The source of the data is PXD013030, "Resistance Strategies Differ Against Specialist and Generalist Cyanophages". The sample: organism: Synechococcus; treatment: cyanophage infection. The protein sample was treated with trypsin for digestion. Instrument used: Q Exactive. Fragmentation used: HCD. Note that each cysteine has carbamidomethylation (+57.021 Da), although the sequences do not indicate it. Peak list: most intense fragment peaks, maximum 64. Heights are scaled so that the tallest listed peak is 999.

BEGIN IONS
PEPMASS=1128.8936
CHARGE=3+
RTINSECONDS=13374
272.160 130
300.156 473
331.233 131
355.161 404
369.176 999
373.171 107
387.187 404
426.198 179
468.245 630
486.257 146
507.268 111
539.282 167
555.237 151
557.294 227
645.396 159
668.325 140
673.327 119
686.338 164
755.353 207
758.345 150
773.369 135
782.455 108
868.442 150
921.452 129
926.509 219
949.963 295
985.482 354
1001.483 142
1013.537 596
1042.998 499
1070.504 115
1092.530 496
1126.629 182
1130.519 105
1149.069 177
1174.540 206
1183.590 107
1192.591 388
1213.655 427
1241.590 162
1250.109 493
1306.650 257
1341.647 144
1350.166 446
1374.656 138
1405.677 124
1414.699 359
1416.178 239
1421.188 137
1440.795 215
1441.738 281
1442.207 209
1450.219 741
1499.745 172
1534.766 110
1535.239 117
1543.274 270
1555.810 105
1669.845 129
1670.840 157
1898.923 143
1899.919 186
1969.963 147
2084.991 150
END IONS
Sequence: DAISVAESLDSLVDAGGDNDNLSISGSHSNLIAK
Confidence: strong
Lower-ranked matches: none
Modified residues: none; Formula: C140H230N40O57; Monoisotopic mass: 3383.6329 Da; Backbone bonds with an ion: 24 of 33; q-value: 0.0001; Measured neutral mass: 3383.659 Da; Order not fixed by the main ion series: D1-I3, G17-D18, N21-L22, G26-S27, S29-L31, I32-K34
Fragment annotation: 331.233 y3; 645.396 y6; 782.455 y7; 926.509 y9; 1013.537 y10; 507.268 y10++; 1126.629 y11; 1213.655 y12; 1440.795 y14; 1555.810 y15; 1669.845 y16; 921.452 y18++; 1898.923 y19; 949.963 y19++; 1969.963 y20; 985.482 y20++; 2084.991 y21; 1042.998 y21++; 1092.530 y22++; 1149.069 y23++; 1192.591 y24++; 1250.109 y25++; 1306.650 y26++; 1350.166 y27++; 1414.699 y28++; 1450.219 y29++; 1499.745 y30++; 1543.274 y31++; 300.156 b3; 387.187 b4; 486.257 b5; 557.294 b6; 686.338 b7; 773.369 b8; 1001.483 b10; 1241.590 y25-NH3++; 1341.647 y27-NH3++; 1405.677 y28-H2O++; 369.176 b4-H2O; 468.245 b5-H2O; 539.282 b6-H2O; 668.325 b7-H2O; 755.353 b8-H2O; 868.442 b9-H2O; 1070.504 b11-H2O; 1183.590 b12-H2O; 272.160 a3; 1670.840 y16 iso1; 1899.919 y19 iso1